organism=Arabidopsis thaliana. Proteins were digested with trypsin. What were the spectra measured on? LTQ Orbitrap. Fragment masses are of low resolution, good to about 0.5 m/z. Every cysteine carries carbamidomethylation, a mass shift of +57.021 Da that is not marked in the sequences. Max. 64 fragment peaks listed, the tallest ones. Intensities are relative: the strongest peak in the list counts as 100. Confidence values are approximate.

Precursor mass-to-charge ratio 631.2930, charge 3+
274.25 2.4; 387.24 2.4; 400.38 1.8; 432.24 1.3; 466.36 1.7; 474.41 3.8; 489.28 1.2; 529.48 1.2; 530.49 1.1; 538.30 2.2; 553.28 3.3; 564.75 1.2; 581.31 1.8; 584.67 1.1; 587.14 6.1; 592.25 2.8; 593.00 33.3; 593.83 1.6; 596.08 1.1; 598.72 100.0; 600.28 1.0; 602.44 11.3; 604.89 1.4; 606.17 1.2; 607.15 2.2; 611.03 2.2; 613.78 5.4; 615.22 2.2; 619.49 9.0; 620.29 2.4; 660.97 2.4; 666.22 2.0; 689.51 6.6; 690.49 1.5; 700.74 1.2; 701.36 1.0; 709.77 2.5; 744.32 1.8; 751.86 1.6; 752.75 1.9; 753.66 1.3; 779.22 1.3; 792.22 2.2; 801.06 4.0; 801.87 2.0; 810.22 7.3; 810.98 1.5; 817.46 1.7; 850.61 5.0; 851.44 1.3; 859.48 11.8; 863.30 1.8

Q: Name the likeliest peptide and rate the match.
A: HLEASQS(ph)QNQSQSIVR (0.95)

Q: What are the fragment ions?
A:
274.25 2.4 y2; 387.24 2.4 y3; 400.38 1.8 unassigned; 432.24 1.3 unassigned; 466.36 1.7 unassigned; 474.41 3.8 y4; 489.28 1.2 unassigned; 529.48 1.2 unassigned; 530.49 1.1 unassigned; 538.30 2.2 unassigned; 553.28 3.3 b10-H3PO4++; 564.75 1.2 unassigned; 581.31 1.8 unassigned; 584.67 1.1 unassigned; 587.14 6.1 unassigned; 592.25 2.8 unassigned; 593.00 33.3 unassigned; 593.83 1.6 unassigned; 596.08 1.1 unassigned; 598.72 100.0 p-H3PO4+++; 600.28 1.0 unassigned; 602.44 11.3 y5 or b10++; 604.89 1.4 unassigned; 606.17 1.2 unassigned; 607.15 2.2 unassigned; 611.03 2.2 unassigned; 613.78 5.4 y10++; 615.22 2.2 unassigned; 619.49 9.0 unassigned; 620.29 2.4 unassigned; 660.97 2.4 b12-H3PO4++; 666.22 2.0 b6; 689.51 6.6 y6; 690.49 1.5 y6 isotope; 700.74 1.2 unassigned; 701.36 1.0 unassigned; 709.77 2.5 b12++; 744.32 1.8 unassigned; 751.86 1.6 unassigned; 752.75 1.9 unassigned; 753.66 1.3 unassigned; 779.22 1.3 unassigned; 792.22 2.2 unassigned; 801.06 4.0 unassigned; 801.87 2.0 unassigned; 810.22 7.3 unassigned; 810.98 1.5 unassigned; 817.46 1.7 unassigned; 850.61 5.0 unassigned; 851.44 1.3 unassigned; 859.48 11.8 b15++; 863.30 1.8 unassigned

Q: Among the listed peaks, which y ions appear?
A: y2, y3, y4, y6 and y10.

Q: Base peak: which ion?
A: The peak at m/z 598.72 is p-H3PO4+++: the whole peptide after loss of phosphoric acid.

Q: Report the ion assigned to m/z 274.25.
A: The peak at m/z 274.25 is y2: the last 2 residues (VR), charge 1+.